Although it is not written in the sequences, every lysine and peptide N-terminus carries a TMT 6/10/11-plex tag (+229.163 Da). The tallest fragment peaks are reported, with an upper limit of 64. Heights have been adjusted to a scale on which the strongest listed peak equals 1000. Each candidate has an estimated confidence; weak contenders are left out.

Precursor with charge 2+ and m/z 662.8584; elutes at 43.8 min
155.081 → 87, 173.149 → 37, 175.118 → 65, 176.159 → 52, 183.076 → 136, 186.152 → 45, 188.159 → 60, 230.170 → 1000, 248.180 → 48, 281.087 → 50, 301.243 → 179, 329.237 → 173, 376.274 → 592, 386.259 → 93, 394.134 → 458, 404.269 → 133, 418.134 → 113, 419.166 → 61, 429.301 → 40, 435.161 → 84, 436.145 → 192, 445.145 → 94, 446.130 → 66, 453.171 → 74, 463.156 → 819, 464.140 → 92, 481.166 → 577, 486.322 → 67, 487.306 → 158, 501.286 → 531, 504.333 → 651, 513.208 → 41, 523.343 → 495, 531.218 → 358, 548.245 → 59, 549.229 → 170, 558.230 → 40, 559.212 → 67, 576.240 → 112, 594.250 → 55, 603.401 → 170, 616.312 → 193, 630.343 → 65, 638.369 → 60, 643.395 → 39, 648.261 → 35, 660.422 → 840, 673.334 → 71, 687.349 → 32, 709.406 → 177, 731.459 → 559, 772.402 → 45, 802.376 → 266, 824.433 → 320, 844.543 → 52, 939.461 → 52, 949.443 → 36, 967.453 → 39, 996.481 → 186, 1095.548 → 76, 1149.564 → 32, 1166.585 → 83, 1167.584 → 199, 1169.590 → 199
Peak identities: 230.17 cleaved tag, 301.24 a1, 329.24 b1, 376.27 y1, 386.26 b2, 501.29 b3, 523.34 y2, 616.31 b4, 638.37 y3, 687.35 b5, 709.41 y4, 802.38 b6, 824.43 y5, 939.46 y6, 949.44 b7, 996.48 y7
Interpretation: VGDDADFK (prob. 99%)
Modifications: only the fixed ones; Molecular formula: C53[13C]8H95N11[15N]2O19; Mass error: -4.1 ppm; Matched intensity: 36%; Protein: Filamin-A (cher, Q9VEN1); Neutral mass: 1323.702 Da; Stretches of unproven order: none

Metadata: The biological material was derived from Drosophila melanogaster. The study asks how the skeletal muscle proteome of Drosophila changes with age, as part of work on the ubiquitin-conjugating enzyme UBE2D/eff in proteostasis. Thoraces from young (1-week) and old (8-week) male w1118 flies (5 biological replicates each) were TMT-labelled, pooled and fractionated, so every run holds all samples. Conditions of this sample: run type: fraction series; strain: w1118; material: thorax (skeletal muscle), male; mixed conditions: age 1 week and 8 weeks; fraction: 4. Digest: trypsin. Spectra were recorded on Orbitrap Fusion using HCD fragmentation.